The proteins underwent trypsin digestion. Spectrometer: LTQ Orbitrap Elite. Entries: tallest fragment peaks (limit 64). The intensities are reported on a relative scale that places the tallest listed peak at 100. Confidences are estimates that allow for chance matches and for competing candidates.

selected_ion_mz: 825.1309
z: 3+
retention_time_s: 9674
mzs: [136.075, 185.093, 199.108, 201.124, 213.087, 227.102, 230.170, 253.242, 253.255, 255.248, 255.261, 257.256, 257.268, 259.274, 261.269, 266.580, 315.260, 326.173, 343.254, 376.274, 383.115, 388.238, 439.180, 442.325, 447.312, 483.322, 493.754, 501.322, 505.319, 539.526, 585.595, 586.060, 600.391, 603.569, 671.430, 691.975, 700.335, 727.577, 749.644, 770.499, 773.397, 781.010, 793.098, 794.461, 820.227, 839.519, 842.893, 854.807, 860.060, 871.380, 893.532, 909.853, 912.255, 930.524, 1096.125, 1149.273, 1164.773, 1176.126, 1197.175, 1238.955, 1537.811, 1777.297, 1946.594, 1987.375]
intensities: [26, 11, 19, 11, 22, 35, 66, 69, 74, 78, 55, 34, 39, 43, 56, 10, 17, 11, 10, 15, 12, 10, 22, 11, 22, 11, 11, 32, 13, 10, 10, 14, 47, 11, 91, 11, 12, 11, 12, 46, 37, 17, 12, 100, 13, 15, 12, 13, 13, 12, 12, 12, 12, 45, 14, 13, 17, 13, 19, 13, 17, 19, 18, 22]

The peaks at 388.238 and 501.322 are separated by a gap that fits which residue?
A gap of 113.084 fits leucine or isoleucine (L/I), residue mass 113.084.

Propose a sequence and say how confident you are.
[TMT6plex]-ASLVAVC[Carbamidomethyl]VPDPEVLPSYAK[TMT6plex] (prob. 98%)

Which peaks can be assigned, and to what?
136.08: immonium Y; 230.17: tag ion; 326.17: internal-PEV; 376.27: y1; 388.24: b2; 439.18: internal-PDPE; 447.31: y2; 501.32: b3; 600.39: b4; 671.43: b5; 770.50: b6; 794.46: y5; 930.52: b7

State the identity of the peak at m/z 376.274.
m/z 376.274 corresponds to y1, i.e. the last residue (K), charge 1+.

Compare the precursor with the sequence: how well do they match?
The mass error is +0.2 ppm, as the calculated m/z is 825.1307.

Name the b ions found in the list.
b2, b3, b4, b5, b6 and b7.